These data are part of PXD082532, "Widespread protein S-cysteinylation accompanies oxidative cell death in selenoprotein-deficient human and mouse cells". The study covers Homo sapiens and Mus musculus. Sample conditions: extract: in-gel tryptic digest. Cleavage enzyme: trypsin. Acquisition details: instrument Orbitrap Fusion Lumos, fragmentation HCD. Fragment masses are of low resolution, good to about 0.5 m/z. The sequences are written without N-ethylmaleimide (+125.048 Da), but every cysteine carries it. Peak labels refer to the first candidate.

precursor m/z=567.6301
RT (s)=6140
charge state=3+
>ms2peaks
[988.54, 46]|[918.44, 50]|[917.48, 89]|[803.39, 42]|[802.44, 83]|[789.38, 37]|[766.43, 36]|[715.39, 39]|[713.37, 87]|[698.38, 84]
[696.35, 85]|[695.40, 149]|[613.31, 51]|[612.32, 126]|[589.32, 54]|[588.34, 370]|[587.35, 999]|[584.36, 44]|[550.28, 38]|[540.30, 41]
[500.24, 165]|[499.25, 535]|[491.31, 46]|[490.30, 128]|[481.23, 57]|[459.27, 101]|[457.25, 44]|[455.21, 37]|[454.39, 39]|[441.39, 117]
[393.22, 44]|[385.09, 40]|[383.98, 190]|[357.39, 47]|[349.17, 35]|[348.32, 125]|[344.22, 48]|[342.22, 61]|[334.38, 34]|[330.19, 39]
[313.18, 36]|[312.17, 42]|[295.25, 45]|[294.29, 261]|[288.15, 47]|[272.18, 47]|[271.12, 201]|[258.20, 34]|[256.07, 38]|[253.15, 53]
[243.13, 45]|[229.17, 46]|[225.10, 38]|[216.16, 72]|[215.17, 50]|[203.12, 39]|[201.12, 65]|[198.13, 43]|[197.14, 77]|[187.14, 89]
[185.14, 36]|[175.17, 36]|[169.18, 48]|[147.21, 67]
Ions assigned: 147.21 = y1; 197.14 = y3^2; 243.13 = a2; 253.15 = b2-18; 271.12 = b2; 294.29 = y2 or y5^2; 383.98 = b7-18^2; 441.39 = b8-18^2; 459.27 = y8^2; 481.23 = b4-18; 490.30 = y4; 491.31 = y4 13C; 499.25 = b4; 500.24 = b4 13C; 584.36 = a5; 587.35 = y5; 588.34 = y5 13C; 612.32 = b5; 613.31 = b5 13C; 695.40 = b6-18 or b13-18^2; 698.38 = y6-17; 713.37 = b6; 715.39 = y6; 766.43 = b7-18; 802.44 = y7; 803.39 = y7 13C; 917.48 = y8; 918.44 = y8 13C; 988.54 = y9
Proposed peptide: (ac)-LDLDLTADSQPPVFK (confidence 0.85); something unlisted (confidence 0.15)
Formula: C77H121N17O26
Calculated monoisotopic mass: 1699.8669 Da
Explained intensity: 72%
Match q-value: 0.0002
Organism: Homo sapiens
Observed mass: 1699.868 Da
Residues whose order the peaks leave open: L1-D2, L3-D4, V13-F14